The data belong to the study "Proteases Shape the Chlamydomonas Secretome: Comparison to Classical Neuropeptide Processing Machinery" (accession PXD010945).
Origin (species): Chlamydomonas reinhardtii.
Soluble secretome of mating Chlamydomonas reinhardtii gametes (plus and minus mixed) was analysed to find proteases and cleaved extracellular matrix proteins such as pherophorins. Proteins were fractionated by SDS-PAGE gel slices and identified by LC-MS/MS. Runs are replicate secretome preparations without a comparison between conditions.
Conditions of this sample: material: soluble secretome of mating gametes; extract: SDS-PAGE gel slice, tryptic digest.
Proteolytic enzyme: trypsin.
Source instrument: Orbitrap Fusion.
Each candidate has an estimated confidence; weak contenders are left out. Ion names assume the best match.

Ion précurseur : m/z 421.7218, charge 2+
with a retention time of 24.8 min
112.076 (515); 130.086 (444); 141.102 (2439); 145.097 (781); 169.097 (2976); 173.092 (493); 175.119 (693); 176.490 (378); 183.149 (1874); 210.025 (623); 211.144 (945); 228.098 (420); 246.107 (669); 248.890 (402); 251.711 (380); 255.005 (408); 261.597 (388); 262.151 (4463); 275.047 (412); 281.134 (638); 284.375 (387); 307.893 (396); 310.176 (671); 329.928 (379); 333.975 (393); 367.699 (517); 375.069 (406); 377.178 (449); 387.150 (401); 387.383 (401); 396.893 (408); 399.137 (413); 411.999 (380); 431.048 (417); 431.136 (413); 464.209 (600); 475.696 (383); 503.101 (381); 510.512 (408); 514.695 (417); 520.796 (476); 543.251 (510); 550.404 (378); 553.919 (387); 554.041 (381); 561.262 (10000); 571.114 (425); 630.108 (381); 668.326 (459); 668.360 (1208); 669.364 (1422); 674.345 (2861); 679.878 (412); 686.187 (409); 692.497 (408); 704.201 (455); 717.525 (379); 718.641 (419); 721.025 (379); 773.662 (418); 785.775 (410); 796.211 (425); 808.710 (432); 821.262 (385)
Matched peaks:
  175.119 y1
  262.151 y2
  377.178 y3
  464.209 y4
  561.262 y5
  281.134 y5 2+
  674.345 y6
  169.097 b2
  668.326 b7
  543.251 y5-H2O
  141.102 a2
  183.149 internal PL-CO
  211.144 internal PL
  387.150 internal PSDS
Proposed sequence: APLPSDSR
Chance of being right: 0.99
Could also be: none in contention
Modified residues: none; Formula: C35H59N11O13; Monoisotopic mass: 841.4294 Da; Matched intensity: 56%; Cleavages seen: 6 of 7; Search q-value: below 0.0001; Taxon: Chlamydomonas reinhardtii